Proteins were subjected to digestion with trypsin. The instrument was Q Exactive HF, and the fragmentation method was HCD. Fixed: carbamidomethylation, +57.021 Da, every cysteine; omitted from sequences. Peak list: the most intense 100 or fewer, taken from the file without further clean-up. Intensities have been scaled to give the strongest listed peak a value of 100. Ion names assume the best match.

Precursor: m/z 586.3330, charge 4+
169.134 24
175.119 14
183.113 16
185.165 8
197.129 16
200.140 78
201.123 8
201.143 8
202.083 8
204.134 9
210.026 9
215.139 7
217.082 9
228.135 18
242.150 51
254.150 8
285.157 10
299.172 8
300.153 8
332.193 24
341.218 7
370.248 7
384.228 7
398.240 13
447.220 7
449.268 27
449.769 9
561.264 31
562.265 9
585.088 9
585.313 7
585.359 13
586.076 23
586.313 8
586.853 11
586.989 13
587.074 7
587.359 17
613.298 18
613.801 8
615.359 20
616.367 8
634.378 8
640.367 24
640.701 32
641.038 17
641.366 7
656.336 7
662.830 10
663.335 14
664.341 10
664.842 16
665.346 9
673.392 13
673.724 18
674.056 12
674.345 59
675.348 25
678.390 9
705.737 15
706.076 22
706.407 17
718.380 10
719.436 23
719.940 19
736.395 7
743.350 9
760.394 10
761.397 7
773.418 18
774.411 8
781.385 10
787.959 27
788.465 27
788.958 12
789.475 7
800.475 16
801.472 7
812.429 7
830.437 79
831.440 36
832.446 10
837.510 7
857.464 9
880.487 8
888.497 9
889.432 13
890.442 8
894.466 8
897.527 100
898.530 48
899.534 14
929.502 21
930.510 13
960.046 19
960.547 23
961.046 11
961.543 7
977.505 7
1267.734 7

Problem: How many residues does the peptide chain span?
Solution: 23 residues long.

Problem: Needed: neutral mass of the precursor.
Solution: In daltons, 2341.303, from (m/z − 1.00728) × 4.

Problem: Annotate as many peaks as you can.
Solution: y1 (175.119) | a2 (200.140) | a2 isotope (201.143) | b2 (228.135) | int. PVG (254.150) | int. AQIA (384.228) | y9 2+ (449.268) | y9 2+ isotope (449.769) | y6 (615.359) | y6 isotope (616.367) | y12 2+ (634.378) | y19 3+ (640.367) | y19 3+ isotope (640.701) | y19 3+ 2nd isotope (641.038) | y20 3+ (673.392) | y20 3+ isotope (673.724) | y20 3+ 2nd isotope (674.056) | y21 3+ (705.737) | y21 3+ isotope (706.076) | y21 3+ 2nd isotope (706.407) | y14 2+ (719.436) | y14 2+ isotope (719.940) | y15 2+ (787.959) | y15 2+ isotope (788.465) | y8 (800.475) | y8 isotope (801.472) | y9 (897.527) | y9 isotope (898.530) | y9 2nd isotope (899.534) | y19 2+ (960.046) | y19 2+ isotope (960.547) | y19 2+ 2nd isotope (961.046) | y19 2+ 3rd isotope (961.543)

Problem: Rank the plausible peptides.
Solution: NIPVGSTVHGIELKPGKGAQIAR (0.90)

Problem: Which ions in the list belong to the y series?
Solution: y1, y6, y8, y9, y12, y14, y15, y19, y20 and y21.

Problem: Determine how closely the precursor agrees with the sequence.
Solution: The expected m/z is 586.3380, making the error -8.6 ppm.